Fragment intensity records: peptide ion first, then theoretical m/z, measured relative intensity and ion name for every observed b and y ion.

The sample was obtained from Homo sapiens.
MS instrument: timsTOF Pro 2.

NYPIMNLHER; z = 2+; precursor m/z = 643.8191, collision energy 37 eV
375.17   100 b3
668.35   55 y5
799.39   17 y6
912.47   13 y7
1009.52   73 y8

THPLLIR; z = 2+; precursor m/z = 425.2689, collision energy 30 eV
239.11   45 b2
401.29   29 y3
514.37   26 y4
611.42   100 y5
748.48   29 y6

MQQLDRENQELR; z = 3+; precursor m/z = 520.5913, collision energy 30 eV
260.11   29 b2
288.20   45 y2
388.16   43 b3
417.25   33 y3
472.75   48 y7++
530.26   26 y8++
545.30   29 y4
572.26   37 b9++
586.80   68 y9++
650.83   100 y10++
659.35   5 y5
714.86   91 y11++
788.39   19 y6
1015.46   13 b8
1143.52   14 b9